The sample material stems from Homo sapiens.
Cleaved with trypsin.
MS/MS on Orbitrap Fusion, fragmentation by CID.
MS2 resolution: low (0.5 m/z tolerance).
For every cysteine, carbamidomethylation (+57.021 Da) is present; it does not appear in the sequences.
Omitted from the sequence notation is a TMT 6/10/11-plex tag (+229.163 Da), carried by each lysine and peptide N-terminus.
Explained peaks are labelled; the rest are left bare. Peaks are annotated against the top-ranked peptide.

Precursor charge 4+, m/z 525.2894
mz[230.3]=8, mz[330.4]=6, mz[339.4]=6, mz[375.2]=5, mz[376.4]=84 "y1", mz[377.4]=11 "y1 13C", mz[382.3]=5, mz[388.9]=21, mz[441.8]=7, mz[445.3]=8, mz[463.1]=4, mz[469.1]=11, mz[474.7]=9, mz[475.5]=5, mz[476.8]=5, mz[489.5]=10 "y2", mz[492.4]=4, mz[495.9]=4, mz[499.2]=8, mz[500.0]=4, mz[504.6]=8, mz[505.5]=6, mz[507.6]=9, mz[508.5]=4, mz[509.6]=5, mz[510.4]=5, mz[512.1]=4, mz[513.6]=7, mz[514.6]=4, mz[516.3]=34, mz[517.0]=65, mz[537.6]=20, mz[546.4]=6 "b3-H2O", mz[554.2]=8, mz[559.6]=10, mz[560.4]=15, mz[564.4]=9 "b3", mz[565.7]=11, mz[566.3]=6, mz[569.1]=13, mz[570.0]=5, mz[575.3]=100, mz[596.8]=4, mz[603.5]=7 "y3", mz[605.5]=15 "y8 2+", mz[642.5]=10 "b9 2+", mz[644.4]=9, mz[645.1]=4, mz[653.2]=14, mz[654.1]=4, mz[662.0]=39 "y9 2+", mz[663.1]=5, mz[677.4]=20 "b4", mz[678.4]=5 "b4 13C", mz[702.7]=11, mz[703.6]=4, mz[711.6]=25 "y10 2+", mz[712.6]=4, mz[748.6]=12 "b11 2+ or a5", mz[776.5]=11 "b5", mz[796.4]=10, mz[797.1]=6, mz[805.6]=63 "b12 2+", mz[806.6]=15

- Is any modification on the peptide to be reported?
  No.

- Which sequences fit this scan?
  1. SCSLVLEHQPDNIK (confidence 0.99)

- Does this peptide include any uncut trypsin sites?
  It has none.